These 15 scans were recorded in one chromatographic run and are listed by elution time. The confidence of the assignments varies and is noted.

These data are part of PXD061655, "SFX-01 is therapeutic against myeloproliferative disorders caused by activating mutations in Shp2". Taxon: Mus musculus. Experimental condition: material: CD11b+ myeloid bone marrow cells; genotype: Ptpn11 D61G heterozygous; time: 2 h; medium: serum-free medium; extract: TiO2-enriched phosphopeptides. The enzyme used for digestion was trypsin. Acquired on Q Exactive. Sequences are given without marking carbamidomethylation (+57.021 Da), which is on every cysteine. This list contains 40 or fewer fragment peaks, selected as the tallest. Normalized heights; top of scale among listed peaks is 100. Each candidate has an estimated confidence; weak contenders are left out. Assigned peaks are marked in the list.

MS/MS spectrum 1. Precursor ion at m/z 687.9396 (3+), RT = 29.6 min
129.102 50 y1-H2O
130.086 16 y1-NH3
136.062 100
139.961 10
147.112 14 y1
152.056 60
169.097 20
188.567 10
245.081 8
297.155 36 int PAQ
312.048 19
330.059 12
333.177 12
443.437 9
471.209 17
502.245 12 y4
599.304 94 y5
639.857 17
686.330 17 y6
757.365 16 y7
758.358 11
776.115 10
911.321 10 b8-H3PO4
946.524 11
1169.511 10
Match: KSS(ph)QDSDT(ph)PAQASPPEEK
P(correct): 0.25
Lower-ranked matches: KSSQDS(ph)DT(ph)PAQASPPEEK (prob. 0.25); KS(ph)SQDSDT(ph)PAQASPPEEK (prob. 0.20); KSS(ph)QDS(ph)DTPAQASPPEEK (prob. 0.10); another sequence or form (prob. 0.20)
Too few site-determining ions to place the modification firmly.

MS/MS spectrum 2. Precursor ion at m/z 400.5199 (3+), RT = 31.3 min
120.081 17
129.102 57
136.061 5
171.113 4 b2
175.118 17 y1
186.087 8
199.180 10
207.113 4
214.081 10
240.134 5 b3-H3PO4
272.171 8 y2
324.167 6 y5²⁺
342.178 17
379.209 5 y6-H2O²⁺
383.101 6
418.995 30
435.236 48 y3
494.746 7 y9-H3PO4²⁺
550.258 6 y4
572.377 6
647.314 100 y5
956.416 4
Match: LGS(ph)SKPDYPR
P(correct): 0.75
Lower-ranked matches: LGSS(ph)KPDYPR (prob. 0.25)
Too few site-determining ions to place the modification firmly.
Source protein: CRKD-binding protein (Trem6l, Q6QX36)

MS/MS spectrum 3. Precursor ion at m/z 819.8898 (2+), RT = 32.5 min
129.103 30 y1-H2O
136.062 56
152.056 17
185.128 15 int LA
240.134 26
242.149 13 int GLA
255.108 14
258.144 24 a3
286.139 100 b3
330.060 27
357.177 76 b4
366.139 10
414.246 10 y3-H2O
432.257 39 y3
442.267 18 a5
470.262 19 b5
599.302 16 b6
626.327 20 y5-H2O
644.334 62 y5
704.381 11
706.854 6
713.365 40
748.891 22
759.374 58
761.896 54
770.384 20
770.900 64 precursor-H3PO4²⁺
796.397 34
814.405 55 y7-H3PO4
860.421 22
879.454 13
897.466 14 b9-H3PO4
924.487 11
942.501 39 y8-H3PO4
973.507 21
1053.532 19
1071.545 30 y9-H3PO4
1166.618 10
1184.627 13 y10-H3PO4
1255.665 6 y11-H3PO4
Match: DGLALEKTS(ph)PDREK
P(correct): 0.98
PTMs: phosphorylation on S9; Chemical formula: C65H112N19O28P; Bond coverage: 6 of 13; Source protein: Arginine/serine-rich coiled-coil protein 2 (Rsrc2, S4R2L4)

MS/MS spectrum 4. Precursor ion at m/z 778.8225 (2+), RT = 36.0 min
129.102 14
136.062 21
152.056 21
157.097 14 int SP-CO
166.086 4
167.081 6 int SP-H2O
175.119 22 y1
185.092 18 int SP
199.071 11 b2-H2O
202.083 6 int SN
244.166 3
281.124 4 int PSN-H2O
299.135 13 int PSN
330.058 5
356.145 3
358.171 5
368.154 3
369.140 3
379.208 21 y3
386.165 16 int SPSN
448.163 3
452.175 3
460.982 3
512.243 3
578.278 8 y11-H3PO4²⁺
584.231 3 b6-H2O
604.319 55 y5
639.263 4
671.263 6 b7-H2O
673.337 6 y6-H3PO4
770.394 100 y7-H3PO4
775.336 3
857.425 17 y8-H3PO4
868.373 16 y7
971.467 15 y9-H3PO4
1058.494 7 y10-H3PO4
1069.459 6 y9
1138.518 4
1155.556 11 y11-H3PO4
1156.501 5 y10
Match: ESSPSNSPS(ph)PQGFR
P(correct): 0.99
PTMs: phosphorylation on S9; Chemical formula: C61H94N19O27P; Bond coverage: 6 of 13; Source protein: Rab11 family-interacting protein 1 (Rab11fip1, Q9D620)

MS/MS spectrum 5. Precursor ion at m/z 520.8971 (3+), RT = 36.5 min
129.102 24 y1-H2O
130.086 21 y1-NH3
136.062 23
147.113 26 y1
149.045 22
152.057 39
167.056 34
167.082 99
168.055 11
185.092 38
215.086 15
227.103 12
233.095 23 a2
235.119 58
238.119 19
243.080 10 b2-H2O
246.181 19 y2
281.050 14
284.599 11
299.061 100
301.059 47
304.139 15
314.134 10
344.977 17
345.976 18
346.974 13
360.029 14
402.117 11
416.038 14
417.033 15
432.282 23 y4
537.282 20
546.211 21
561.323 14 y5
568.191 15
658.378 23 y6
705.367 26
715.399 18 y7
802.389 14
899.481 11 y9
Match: EMPHS(ph)PSGPESVVK
P(correct): 0.98
PTMs: phosphorylation on S5; Chemical formula: C63H102N17O25PS; Bond coverage: 7 of 13

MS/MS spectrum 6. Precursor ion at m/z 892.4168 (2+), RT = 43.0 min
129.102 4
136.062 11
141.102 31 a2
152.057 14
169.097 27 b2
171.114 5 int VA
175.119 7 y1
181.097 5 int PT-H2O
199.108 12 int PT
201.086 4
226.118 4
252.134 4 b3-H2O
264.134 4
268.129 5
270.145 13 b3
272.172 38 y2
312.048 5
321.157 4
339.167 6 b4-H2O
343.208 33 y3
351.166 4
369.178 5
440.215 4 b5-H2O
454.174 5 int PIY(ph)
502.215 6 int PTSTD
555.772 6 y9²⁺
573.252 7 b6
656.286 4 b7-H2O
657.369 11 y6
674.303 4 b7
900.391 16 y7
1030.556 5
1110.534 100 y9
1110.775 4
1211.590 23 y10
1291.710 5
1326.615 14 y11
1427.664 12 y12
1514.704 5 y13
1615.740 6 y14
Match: APTSTDTPIY(ph)SQVAPR
P(correct): 0.99
PTMs: phosphorylation on Y10; Chemical formula: C74H119N20O29P; Bond coverage: 11 of 15; Source protein: Tyrosine-protein phosphatase non-receptor type 18 (Ptpn18, Q61152)

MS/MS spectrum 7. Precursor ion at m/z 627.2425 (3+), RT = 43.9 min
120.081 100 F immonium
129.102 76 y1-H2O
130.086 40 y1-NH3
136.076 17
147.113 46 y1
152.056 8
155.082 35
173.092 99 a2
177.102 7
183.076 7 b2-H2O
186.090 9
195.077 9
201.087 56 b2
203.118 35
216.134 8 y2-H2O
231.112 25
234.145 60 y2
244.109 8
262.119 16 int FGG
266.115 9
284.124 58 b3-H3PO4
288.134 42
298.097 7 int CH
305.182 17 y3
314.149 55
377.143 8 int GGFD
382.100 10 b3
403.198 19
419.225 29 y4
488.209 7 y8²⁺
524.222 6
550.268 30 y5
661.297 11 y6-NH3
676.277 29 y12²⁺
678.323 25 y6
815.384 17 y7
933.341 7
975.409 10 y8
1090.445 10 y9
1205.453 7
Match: AET(ph)FGGFDCHQMNASK
P(correct): 0.99
PTMs: phosphorylation on T3; Chemical formula: C75H111N22O29PS2; Bond coverage: 12 of 15; Source protein: A-kinase anchor protein 13 (Akap13, E9Q394)

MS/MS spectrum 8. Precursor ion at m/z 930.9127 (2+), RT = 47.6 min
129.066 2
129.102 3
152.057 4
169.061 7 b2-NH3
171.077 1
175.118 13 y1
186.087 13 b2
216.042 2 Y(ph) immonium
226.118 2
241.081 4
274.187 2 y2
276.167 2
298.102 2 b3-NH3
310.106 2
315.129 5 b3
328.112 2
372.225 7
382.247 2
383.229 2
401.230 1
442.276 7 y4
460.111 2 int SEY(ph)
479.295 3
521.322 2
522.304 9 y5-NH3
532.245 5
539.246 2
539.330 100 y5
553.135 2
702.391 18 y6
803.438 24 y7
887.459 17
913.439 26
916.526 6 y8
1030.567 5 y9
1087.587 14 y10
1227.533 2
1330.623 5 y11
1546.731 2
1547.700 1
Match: GQESEY(ph)GNITYPPAVR
P(correct): 0.85
Lower-ranked matches: GQES(ph)EYGNITYPPAVR (prob. 0.15)
Too few site-determining ions to place the modification firmly.
PTMs: phosphorylation on Y6; Chemical formula: C78H118N21O30P; Bond coverage: 12 of 15; Source protein: Tyrosine-protein phosphatase non-receptor type 6 (Ptpn6, P29351)

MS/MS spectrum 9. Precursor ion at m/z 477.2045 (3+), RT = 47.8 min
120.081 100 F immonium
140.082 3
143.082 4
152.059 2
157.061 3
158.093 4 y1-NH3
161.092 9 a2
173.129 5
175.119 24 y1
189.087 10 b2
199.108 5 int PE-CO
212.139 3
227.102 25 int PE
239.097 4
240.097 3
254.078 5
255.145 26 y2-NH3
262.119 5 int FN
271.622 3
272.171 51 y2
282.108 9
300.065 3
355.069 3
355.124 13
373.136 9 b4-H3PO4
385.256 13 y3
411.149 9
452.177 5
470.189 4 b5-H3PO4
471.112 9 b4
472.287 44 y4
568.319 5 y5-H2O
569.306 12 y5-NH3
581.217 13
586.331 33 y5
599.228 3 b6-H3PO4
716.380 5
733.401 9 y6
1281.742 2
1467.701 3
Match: TSS(ph)DPEFNSLPR
P(correct): 0.95
PTMs: phosphorylation on S3; Chemical formula: C57H89N16O25P; Bond coverage: 8 of 11; Source protein: PML-RARA-regulated adapter molecule 1 (Pram1, Q6BCL1)

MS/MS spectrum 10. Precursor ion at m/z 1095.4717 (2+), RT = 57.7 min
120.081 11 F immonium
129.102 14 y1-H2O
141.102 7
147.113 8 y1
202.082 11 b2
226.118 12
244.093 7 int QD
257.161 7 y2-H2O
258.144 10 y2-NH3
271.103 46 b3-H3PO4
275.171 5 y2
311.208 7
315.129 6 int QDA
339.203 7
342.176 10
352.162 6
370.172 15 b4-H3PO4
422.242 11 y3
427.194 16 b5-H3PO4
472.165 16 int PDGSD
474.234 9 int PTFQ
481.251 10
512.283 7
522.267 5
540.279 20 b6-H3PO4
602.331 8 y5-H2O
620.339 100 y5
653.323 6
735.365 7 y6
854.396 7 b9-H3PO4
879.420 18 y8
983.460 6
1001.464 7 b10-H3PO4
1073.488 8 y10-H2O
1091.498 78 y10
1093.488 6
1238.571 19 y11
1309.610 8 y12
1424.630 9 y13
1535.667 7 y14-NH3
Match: SNS(ph)VGIQDAFPDGSDPTFQK
P(correct): 0.95
PTMs: phosphorylation on S3; Chemical formula: C91H137N24O37P; Bond coverage: 11 of 19; Source protein: AT-rich interactive domain-containing protein 1A (Arid1a, A2BH40)

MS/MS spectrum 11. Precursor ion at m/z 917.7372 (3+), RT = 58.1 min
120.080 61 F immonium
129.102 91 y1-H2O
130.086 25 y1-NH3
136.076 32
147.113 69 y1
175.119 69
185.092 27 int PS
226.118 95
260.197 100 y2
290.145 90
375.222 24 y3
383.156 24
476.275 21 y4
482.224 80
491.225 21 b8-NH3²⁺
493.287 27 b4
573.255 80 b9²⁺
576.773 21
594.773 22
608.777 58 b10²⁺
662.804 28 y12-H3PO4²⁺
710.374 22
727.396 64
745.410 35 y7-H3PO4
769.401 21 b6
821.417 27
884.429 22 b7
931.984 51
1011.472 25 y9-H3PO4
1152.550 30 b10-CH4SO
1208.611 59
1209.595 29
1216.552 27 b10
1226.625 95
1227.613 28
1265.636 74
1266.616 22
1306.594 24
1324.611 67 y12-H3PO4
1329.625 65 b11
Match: KHNLFEDNM(ox)ALPSES(ph)VSS(ph)LTDLK
P(correct): 0.45
Lower-ranked matches: KHNLFEDNM(ox)ALPSES(ph)VS(ph)SLTDLK (prob. 0.40); KHNLFEDNM(ox)ALPS(ph)ESVS(ph)SLTDLK (prob. 0.05)
Too few site-determining ions to place the modification firmly.
Source protein: Protein Niban 1 (Niban1, Q3UW53)

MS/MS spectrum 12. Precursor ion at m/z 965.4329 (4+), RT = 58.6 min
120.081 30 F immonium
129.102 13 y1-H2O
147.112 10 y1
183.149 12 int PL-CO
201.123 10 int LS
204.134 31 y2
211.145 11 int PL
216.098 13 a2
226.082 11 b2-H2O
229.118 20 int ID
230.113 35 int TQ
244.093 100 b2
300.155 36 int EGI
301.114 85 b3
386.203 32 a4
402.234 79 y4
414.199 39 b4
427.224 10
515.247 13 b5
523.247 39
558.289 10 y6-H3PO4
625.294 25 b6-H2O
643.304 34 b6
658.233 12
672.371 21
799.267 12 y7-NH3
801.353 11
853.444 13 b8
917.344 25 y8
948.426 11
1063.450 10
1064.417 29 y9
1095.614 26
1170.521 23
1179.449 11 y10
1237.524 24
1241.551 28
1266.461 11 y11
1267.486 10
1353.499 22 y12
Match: NEGITQPLPDSPKPM(ox)GTDQAIDALSSDFTCSS(ph)PTGK
P(correct): 0.65
Lower-ranked matches: NEGITQPLPDSPKPM(ox)GTDQAIDALSSDFTCS(ph)SPTGK (prob. 0.20)
Too few site-determining ions to place the modification firmly.
Source protein: Calpastatin (Cast, P51125)

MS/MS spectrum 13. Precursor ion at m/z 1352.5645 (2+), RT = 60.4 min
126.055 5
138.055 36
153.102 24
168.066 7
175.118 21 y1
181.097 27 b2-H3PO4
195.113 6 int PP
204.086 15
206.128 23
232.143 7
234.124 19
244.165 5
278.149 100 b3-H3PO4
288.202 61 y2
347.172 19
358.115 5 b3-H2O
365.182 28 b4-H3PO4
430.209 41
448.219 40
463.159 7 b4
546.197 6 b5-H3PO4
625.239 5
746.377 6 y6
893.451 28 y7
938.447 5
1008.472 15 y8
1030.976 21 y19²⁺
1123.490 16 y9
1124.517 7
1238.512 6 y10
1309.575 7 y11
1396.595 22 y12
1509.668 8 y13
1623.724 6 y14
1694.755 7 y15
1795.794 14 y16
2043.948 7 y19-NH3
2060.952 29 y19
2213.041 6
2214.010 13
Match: T(ph)PPST(ph)PPATANLSADDDFQNTDLR
P(correct): 0.95
PTMs: phosphorylation on T1 and phosphorylation on T5; Chemical formula: C107H168N30O48P2; Bond coverage: 15 of 23; Source protein: Deoxynucleoside triphosphate triphosphohydrolase SAMHD1 (Samhd1, Q60710)

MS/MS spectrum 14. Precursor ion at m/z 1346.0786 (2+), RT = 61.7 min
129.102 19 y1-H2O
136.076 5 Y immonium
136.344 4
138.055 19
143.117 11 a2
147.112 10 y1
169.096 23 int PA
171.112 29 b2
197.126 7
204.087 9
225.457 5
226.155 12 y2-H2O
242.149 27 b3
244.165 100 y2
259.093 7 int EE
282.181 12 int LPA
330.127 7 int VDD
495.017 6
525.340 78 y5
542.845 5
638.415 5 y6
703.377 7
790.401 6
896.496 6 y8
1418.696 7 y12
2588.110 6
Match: VAAVDDES(ph)DYQTEYEEELPAIPK
P(correct): 0.75
Lower-ranked matches: VAAVDDESDY(ph)QTEYEEELPAIPK (prob. 0.10); another sequence or form (prob. 0.15)
Too few site-determining ions to place the modification firmly.
Source protein: Patatin-like phospholipase domain-containing protein 7 (Pnpla7, A2AJ88)

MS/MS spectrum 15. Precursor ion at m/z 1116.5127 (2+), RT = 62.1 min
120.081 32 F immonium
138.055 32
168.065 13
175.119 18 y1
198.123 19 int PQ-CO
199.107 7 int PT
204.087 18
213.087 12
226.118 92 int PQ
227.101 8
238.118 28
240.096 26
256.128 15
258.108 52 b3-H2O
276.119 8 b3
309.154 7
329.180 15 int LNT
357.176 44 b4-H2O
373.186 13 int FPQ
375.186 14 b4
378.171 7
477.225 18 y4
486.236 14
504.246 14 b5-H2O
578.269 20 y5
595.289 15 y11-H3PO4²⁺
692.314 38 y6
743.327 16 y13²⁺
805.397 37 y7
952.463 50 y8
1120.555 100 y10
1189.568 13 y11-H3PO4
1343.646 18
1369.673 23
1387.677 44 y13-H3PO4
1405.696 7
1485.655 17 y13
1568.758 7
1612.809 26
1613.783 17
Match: TSSVFPQPTS(ph)PAFLNTGNMR
P(correct): 0.98
PTMs: phosphorylation on S10; Chemical formula: C94H147N26O33PS; Bond coverage: 10 of 19; Source protein: Tyrosine-protein kinase Fgr (Fgr, P14234)